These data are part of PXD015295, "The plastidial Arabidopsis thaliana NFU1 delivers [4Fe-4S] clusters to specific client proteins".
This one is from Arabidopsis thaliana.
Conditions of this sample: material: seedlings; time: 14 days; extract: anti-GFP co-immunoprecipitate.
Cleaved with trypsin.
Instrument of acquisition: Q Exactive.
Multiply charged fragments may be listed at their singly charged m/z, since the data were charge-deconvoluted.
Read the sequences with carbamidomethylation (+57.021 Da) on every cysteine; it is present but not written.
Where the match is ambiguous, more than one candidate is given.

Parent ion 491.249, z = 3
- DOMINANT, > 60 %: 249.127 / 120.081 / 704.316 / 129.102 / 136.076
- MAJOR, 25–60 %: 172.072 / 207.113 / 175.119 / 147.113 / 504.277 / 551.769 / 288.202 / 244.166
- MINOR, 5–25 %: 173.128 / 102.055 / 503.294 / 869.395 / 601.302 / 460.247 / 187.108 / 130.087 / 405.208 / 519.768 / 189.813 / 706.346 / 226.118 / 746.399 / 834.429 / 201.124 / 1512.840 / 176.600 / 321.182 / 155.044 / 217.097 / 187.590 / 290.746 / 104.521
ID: GNVVTVM(+15.99)DHGASLR (confidence 90%)
Chemical formula: C60H102N20O21S; Theoretical neutral mass: 1470.7249 Da; Backbone bonds with an ion: 6 of 13; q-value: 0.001; Protein's organism: Arabidopsis thaliana; Precursor neutral mass: 1470.725 Da
Marked peaks: b2-NH3 155.044, b2 172.072, y1 175.119, y2 288.202, y5 503.294, y10-CH4SO 2+ 519.768, y10 2+ 551.769, y11 2+ 601.302